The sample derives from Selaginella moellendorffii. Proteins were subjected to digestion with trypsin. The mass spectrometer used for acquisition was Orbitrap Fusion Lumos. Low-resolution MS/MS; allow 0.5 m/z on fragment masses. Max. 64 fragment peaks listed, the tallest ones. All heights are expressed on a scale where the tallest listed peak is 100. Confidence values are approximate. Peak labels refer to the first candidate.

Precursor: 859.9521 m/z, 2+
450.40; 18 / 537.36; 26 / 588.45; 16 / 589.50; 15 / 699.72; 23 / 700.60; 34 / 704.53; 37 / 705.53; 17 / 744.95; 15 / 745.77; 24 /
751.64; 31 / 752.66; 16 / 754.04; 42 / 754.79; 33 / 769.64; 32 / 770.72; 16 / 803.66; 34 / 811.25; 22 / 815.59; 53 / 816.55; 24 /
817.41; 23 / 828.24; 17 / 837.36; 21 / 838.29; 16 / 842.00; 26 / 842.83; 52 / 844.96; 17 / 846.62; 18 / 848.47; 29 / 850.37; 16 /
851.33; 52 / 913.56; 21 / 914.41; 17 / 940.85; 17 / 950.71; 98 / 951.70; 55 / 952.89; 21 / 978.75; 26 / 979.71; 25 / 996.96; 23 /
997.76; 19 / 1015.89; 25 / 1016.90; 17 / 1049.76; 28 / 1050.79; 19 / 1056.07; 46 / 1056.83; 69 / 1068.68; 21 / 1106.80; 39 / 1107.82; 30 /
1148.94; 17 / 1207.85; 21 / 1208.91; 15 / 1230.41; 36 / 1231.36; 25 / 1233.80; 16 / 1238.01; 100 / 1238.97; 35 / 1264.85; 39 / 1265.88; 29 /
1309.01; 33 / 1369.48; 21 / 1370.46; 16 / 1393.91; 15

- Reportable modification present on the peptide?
  No modifications to list.

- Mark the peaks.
  589.50 is y6, 704.53 is y7 +D, 803.66 is y8 +V, 950.71 is y9 +F, 1049.76 is y10 +V, 1106.80 is y11 +G, 1207.85 is y12 +T, 1264.85 is y13 +G, 1393.91 is y14 +E, 754.04 is y15^2 +I, 769.64 is b8, 1015.89 is b10 +FV, 751.64 is b8-H2O, 851.33 is parent-H2O^2, 705.53 is y7 13C, 752.66 is b8-H2O 13C, 770.72 is b8 13C, 951.70 is y9 13C, 1016.90 is b10 13C, 1050.79 is y10 13C, 1107.82 is y11 13C, 1208.91 is y12 13C, 1265.88 is y13 13C

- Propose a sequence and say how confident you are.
  1. LVIEGTGVFVDQEGAGK	high, 99%

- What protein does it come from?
  Glyceraldehyde-3-phosphate dehydrogenase (SELMODRAFT_181561, D8SPI9), residues 160 to 176; it is shared, with other genes numbering 1.

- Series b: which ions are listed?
  b8 and b10.

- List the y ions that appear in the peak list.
  y6, y7, y8, y9, y10, y11, y12, y13, y14 and y15.

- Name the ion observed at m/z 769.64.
  The m/z 769.64 peak is b8, meaning the first 8 residues (LVIEGTGV), charge 1+.